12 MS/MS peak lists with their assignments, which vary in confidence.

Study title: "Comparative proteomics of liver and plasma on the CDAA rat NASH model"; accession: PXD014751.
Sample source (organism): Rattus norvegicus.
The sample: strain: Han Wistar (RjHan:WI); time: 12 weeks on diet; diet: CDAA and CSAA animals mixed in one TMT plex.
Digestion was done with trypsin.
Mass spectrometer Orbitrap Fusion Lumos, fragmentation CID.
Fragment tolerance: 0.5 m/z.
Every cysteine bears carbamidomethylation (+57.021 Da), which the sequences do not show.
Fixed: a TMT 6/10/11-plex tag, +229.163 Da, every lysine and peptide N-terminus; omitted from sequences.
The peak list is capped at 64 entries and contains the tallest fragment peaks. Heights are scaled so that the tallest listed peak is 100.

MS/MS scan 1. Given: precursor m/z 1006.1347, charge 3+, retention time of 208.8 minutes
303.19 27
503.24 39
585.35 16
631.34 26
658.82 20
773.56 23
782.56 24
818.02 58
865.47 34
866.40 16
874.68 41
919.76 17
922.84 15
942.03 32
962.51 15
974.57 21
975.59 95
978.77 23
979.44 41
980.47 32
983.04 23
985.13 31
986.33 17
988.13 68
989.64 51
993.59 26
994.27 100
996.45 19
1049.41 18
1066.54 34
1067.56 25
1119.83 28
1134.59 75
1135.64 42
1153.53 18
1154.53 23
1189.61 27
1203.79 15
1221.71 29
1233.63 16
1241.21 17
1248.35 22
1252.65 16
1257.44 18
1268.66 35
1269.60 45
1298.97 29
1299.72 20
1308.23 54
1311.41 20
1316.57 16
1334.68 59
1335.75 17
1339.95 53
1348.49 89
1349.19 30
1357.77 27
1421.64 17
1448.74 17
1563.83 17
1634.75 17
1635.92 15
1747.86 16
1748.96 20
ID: LLEDGDDFSLNDALDSSN(deam)SM(ox)QTVQR
Conf.: 0.80
What each peak is: 303.19 [y2], 503.24 [y4], 585.35 [b3], 631.34 [y5], 773.56 [b12-H2O(2+)], 782.56 [b12(2+)], 818.02 [b13(2+)], 865.47 [y7], 866.40 [y7+i], 874.68 [b14(2+)], 942.03 [y17(2+)], 962.51 [y8-H2O], 975.59 [b16(2+)], 980.47 [y8], 1049.41 [y9-H2O], 1134.59 [b8], 1135.64 [b8+i], 1154.53 [y10], 1221.71 [b9], 1257.44 [b21(2+)], 1269.60 [y11], 1308.23 [b22(2+)], 1334.68 [b10], 1335.75 [b10+i], 1357.77 [b23(2+)], 1421.64 [b24(2+)], 1448.74 [b11], 1563.83 [b12], 1634.75 [b13], 1635.92 [b13+i], 1747.86 [b14], 1748.96 [b14+i]

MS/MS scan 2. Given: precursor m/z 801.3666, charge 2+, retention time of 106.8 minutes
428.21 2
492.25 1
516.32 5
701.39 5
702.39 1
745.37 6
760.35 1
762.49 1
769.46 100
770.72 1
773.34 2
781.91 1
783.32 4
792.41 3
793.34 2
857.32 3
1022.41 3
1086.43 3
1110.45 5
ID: M(ox)DSYDNDLVER
Conf.: 0.70
What each peak is: 492.25 [b2], 516.32 [y4], 745.37 [y6], 792.41 [prec-H2O(2+)], 857.32 [b5], 1086.43 [b7], 1110.45 [y9]

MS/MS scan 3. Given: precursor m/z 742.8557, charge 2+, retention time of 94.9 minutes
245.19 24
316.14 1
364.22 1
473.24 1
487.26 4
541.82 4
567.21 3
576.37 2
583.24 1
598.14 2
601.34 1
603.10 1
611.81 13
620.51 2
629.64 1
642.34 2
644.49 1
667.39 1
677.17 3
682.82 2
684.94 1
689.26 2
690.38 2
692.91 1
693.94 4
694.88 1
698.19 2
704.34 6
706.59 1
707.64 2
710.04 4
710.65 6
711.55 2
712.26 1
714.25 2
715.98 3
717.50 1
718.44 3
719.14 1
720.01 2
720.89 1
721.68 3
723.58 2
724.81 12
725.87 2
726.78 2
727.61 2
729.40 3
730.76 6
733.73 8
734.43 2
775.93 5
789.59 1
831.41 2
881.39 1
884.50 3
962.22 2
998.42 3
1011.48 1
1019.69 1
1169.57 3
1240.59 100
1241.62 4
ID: AADPPAENSSAPE
Conf.: 0.65
What each peak is: 245.19 [y2], 487.26 [b3], 733.73 [prec-H2O(2+)], 884.50 [y9-NH3], 998.42 [y10], 1169.57 [b10], 1240.59 [b11], 1241.62 [b11+i]

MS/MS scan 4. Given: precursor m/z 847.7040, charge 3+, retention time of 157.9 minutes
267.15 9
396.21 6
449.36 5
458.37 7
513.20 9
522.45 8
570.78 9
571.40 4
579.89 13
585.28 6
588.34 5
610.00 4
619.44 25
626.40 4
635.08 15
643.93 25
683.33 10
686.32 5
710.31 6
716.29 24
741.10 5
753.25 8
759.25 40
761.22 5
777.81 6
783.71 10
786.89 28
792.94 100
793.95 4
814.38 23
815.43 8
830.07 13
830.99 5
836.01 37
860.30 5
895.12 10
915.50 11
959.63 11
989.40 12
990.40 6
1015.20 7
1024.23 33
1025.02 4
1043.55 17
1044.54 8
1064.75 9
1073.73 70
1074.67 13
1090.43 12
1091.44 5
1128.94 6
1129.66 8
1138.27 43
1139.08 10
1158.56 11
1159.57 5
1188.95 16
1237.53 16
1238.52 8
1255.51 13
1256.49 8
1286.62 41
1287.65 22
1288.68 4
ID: PEETQTQDQPM(ox)EEEEVETF
Conf.: 0.75
Runners-up: PEETQTQDQP(ox)MEEEEVETF (prob. 0.15)
The doubt is over which residue is modified.
From protein: Heat shock protein HSP 90-alpha (Hsp90aa1, P82995)
What each peak is for the leading candidate: 267.15 [y2], 396.21 [y3], 522.45 [b7(2+)], 579.89 [b8(2+) or y9(2+)], 585.28 [b3], 635.08 [b9-H2O(2+)], 643.93 [b9(2+)], 683.33 [b10-H2O(2+) or y11-H2O(2+)], 686.32 [b4], 753.25 [y6], 814.38 [b5], 815.43 [b5+i], 895.12 [b13(2+)], 915.50 [b6], 959.63 [b14(2+)], 1024.23 [b15(2+)], 1043.55 [b7], 1044.54 [b7+i], 1064.75 [b16-H2O(2+)], 1073.73 [b16(2+)], 1128.94 [b17-H2O(2+)], 1138.27 [b17(2+)], 1158.56 [b8 or y9], 1188.95 [b18(2+)], 1237.53 [y10-H2O], 1238.52 [y10-H2O+i], 1255.51 [y10], 1256.49 [y10+i], 1286.62 [b9], 1287.65 [b9+i]

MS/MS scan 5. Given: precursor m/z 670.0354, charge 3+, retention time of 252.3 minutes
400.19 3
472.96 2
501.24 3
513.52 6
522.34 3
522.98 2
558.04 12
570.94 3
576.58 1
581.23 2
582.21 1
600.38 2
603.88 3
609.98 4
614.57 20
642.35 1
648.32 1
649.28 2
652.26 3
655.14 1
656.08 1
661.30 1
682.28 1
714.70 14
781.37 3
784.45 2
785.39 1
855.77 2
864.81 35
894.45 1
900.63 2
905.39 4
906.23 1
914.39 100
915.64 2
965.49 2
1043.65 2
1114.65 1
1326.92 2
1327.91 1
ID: WISLNTVALVTDNAVY
Conf.: 0.90
Precursor mass error: -1.8 ppm | Explained intensity: 79% | Backbone bonds with an ion: 7 of 15 | From protein: Clathrin heavy chain 1 (Cltc, P11442)
What each peak is: 501.24 [a2], 522.34 [b7(2+)], 558.04 [b8(2+)], 581.23 [y5], 614.57 [b9(2+)], 714.70 [b11(2+)], 781.37 [y7], 864.81 [b14(2+)], 894.45 [y8], 914.39 [b15(2+)], 965.49 [y9], 1043.65 [b7], 1114.65 [b8], 1326.92 [b10], 1327.91 [b10+i]

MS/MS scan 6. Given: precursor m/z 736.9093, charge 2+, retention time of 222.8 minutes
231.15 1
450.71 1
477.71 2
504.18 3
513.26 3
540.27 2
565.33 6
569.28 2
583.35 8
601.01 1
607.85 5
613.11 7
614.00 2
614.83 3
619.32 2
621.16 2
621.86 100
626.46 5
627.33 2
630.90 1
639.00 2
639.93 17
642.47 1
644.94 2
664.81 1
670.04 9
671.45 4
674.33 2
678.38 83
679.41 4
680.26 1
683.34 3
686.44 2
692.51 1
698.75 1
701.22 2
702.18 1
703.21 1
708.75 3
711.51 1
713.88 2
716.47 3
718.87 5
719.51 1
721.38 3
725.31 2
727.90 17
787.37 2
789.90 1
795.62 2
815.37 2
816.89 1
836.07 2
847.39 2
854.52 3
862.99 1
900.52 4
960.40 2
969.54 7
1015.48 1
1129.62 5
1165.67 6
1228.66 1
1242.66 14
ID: NLNSEIDNILV
Conf.: 0.90
Precursor mass error: -3.0 ppm | Explained intensity: 10% | Backbone bonds with an ion: 3 of 10 | From protein: Trifunctional enzyme subunit alpha, mitochondrial (Hadha, Q64428)
What each peak is: 686.44 [y6], 727.90 [prec-H2O(2+)], 900.52 [b6], 1242.66 [b9]

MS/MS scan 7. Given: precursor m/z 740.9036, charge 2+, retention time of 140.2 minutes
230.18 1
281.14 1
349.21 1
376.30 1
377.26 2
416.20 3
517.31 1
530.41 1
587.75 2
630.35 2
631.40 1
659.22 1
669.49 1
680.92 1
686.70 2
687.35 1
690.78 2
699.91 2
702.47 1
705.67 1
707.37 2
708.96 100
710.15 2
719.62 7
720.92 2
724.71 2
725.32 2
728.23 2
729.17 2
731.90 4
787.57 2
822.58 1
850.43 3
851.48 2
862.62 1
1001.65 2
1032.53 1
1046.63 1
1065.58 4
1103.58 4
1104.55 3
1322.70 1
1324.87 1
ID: ADTIGYPVM(ox)IR
Conf.: 0.90
Precursor mass error: -2.2 ppm | Explained intensity: 9% | Backbone bonds with an ion: 3 of 10 | From protein: Carbamoyl-phosphate synthase [ammonia], mitochondrial (Cps1, P07756)
What each peak is: 416.20 [b2], 687.35 [b5], 731.90 [prec-H2O(2+)], 850.43 [b6], 1065.58 [y9]

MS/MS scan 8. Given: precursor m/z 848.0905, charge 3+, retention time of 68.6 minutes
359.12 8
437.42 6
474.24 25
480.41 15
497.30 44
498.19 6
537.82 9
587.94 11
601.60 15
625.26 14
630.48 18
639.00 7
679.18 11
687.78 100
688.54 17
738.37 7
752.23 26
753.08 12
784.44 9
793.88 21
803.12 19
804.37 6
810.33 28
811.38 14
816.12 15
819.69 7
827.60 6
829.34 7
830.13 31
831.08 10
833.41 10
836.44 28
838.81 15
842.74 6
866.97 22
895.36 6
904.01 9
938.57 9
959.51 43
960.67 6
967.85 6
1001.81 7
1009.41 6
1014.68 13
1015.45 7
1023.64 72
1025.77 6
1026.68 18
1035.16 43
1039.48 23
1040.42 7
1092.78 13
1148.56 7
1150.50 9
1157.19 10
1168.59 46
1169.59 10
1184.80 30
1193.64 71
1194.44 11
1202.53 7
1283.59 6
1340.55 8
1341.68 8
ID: EDKENQGDETQGQQPPQR
Conf.: 0.99
Precursor mass error: +1.4 ppm | Explained intensity: 63% | Backbone bonds with an ion: 13 of 17
What each peak is: 359.12 [b1], 474.24 [b2], 497.30 [y4], 498.19 [y4+i], 537.82 [b5(2+)], 625.26 [y5], 630.48 [b7(2+)], 687.78 [b8(2+)], 752.23 [b9(2+)], 793.88 [b10-H2O(2+)], 803.12 [b10(2+)], 810.33 [y7], 811.38 [y7+i], 866.97 [b11(2+)], 895.36 [b12(2+)], 938.57 [y8], 959.51 [b13(2+)], 1014.68 [b14-H2O(2+)], 1023.64 [b14(2+)], 1035.16 [y16(2+)], 1039.48 [y9], 1040.42 [y9+i], 1092.78 [y17(2+)], 1150.50 [y10-H2O], 1168.59 [y10], 1169.59 [y10+i], 1184.80 [b17(2+)], 1202.53 [b6], 1283.59 [y11], 1340.55 [y12], 1341.68 [y12+i]

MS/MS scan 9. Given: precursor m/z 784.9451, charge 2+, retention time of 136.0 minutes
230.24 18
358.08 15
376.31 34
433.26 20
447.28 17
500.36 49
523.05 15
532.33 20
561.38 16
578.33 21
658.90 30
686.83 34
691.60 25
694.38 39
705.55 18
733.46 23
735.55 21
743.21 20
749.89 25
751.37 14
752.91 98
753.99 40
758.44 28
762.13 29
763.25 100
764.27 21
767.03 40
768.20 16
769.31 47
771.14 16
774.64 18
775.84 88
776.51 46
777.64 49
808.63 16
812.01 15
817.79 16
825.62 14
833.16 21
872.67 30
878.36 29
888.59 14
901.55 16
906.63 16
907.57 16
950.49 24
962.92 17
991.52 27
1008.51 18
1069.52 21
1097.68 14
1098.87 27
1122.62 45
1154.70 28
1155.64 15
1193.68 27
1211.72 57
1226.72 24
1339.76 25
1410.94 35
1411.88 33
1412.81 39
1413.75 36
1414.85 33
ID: QGGFGTTLMAK
Conf.: 0.99
Precursor mass error: -2.6 ppm | Explained intensity: 25% | Backbone bonds with an ion: 8 of 10 | From protein: 3-hydroxyisobutyrate dehydrogenase, mitochondrial (Hibadh, P29266)
What each peak is: 376.31 [y1], 447.28 [y2 or y6(2+)], 561.38 [y3-NH3], 578.33 [y3], 691.60 [y4], 775.84 [prec-H2O(2+)], 878.36 [b7], 950.49 [y7], 991.52 [b8], 1097.68 [y8], 1122.62 [b9], 1154.70 [y9], 1155.64 [y9+i], 1193.68 [b10], 1211.72 [y10]

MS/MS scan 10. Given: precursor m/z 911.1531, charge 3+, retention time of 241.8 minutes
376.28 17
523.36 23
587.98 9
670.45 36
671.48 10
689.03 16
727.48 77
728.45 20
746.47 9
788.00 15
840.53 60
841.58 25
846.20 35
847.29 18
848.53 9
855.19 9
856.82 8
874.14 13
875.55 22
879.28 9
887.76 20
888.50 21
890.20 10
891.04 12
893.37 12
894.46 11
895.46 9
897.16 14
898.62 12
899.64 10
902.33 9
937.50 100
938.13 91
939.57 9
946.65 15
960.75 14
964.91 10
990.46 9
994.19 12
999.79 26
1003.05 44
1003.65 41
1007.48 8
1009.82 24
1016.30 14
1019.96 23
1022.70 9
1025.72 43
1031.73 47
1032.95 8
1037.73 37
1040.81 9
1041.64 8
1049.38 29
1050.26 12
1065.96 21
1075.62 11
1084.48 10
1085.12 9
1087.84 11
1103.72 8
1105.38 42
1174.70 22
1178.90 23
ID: SDTAAAESLVDSSEVTVIGFFK
Conf.: 0.99
Precursor mass error: +0.2 ppm | Explained intensity: 49% | Backbone bonds with an ion: 12 of 21 | From protein: Protein disulfide-isomerase (P4hb, P04785)
What each peak is: 376.28 [y1], 523.36 [y2], 670.45 [y3], 671.48 [y3+i], 689.03 [b12(2+)], 727.48 [y4], 746.47 [b6], 840.53 [y5], 841.58 [y5+i], 846.20 [b15(2+)], 875.55 [b7], 897.16 [b16(2+)], 937.50 [b17-H2O(2+)], 939.57 [y6], 946.65 [b17(2+)], 1003.05 [b18(2+)], 1022.70 [y7-H2O or b19-H2O(2+)], 1031.73 [b19(2+)], 1040.81 [y7], 1075.62 [b9], 1105.38 [b20(2+)], 1174.70 [b10], 1178.90 [b21(2+)]

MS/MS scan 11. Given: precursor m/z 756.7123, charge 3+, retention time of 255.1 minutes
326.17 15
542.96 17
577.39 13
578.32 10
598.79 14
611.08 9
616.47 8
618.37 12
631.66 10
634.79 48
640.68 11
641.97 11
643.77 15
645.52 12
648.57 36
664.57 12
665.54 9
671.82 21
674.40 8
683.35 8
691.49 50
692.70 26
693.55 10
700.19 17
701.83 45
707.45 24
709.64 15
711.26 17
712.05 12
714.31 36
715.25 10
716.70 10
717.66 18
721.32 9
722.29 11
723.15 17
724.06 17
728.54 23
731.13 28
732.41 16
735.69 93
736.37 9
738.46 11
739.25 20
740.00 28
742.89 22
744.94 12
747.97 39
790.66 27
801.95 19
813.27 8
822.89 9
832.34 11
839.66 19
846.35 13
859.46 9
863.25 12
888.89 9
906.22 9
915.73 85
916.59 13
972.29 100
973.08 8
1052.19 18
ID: IEEIAEVAAMCGVNIICF
Conf.: 0.60
What each peak is: 326.17 [y2], 634.79 [b10-H2O(2+)], 643.77 [b10(2+)], 714.31 [b4], 715.25 [b4+i], 801.95 [b13(2+)], 915.73 [b15(2+)], 972.29 [b16(2+)], 1052.19 [b17(2+)]

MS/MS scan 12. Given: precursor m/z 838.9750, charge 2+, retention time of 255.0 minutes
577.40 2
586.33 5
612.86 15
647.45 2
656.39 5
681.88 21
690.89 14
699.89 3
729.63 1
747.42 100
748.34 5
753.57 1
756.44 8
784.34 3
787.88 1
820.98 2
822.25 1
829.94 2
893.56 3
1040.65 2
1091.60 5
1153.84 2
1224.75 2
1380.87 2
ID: AVGEPPLFLASSIF
Conf.: 0.90
Precursor mass error: -2.0 ppm | Explained intensity: 11% | Backbone bonds with an ion: 4 of 13 | From protein: Xanthine dehydrogenase/oxidase (Xdh, P22985)
What each peak is: 586.33 [b4], 784.34 [y7], 893.56 [b7], 1040.65 [b8], 1091.60 [y10], 1224.75 [b10], 1380.87 [b12-H2O]